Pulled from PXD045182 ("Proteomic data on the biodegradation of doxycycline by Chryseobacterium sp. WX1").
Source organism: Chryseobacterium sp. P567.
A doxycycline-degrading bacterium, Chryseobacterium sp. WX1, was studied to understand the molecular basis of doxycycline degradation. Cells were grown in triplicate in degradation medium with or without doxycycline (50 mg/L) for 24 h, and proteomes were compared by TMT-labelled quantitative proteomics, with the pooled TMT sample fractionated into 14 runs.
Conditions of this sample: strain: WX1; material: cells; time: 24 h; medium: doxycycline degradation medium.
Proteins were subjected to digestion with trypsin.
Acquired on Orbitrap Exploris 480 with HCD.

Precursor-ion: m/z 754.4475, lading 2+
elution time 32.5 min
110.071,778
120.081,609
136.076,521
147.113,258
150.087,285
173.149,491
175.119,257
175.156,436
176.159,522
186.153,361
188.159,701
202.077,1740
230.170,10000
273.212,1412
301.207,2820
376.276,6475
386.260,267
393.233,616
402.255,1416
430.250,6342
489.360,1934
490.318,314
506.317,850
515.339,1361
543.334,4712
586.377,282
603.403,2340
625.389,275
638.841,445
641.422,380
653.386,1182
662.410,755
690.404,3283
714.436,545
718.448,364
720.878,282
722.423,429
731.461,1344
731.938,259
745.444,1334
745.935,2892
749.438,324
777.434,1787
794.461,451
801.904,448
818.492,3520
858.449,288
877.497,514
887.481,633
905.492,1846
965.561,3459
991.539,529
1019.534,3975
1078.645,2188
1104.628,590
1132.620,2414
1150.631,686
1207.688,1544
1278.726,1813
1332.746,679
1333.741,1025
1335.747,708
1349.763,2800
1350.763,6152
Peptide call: (tmt)-AELFSQNIK(tmt)
Match confidence: very high
PTMs: a TMT 6/10/11-plex tag on the N-terminus and a TMT 6/10/11-plex tag on K9; Explained intensity: 73%; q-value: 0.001; Order not shown by the fragments: none
Peaks accounted for:
y1: 376.28
y2: 489.36
y3: 603.40
y4: 731.46
y5: 818.49
y6: 965.56
y7: 1078.65
y8: 1207.69
b1: 301.21
b2: 430.25
b3: 543.33
b4: 690.40
b5: 777.43
b6: 905.49
b7: 1019.53
b8: 1132.62
y3-NH3: 586.38
y4-NH3: 714.44
b6-H2O: 887.48
a1: 273.21
a2: 402.26
a3: 515.34
a4: 662.41
a5: 749.44
a6: 877.50
a7: 991.54
a8: 1104.63
precursor-H2O(2+): 745.44
precursor-NH3(2+): 745.94
imm F: 120.08
whole tag: 230.17